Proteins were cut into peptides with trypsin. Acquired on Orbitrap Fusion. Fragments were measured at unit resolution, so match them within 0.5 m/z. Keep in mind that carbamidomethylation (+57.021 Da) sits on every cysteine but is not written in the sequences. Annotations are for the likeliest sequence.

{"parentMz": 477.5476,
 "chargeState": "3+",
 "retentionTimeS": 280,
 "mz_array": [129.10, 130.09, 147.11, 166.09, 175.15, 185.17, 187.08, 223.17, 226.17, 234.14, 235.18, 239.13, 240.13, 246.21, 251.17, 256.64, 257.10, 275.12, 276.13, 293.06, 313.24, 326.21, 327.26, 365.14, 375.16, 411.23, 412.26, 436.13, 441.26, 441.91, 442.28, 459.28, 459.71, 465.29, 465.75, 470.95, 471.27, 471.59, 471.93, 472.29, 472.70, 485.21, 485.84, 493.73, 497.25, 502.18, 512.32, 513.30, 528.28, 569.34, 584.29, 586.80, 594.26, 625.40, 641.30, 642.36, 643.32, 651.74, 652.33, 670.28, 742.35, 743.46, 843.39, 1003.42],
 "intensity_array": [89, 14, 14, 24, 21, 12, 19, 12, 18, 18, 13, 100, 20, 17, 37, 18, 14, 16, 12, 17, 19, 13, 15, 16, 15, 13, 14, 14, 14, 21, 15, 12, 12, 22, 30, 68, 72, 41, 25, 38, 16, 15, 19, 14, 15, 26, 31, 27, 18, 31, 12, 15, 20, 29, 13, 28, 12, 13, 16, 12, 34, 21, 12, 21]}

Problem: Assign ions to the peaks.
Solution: parent-H2O+++ 471.59, y5 569.34, y4 512.32, y8++ 502.18, y8 1003.42, y1 175.15, y10++ 594.26, b2-H2O 226.17, y2 246.21, y6++ 365.14, y3 375.16, b4-NH3 411.23, y11++ 651.74, y7 843.39

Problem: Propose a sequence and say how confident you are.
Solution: KDALCNCGHEAR [secure]

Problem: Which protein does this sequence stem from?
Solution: Uncharacterized protein (Nmar_1445, A9A3S9), residues 116 to 127.

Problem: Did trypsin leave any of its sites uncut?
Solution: It contains 1, located after K1.

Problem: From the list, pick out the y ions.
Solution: y1, y2, y3, y4, y5, y6, y7, y8, y10 and y11.

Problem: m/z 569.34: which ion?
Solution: m/z: 569.34 | Ion: y5 | Description: the last 5 residues (GHEAR), charge 1+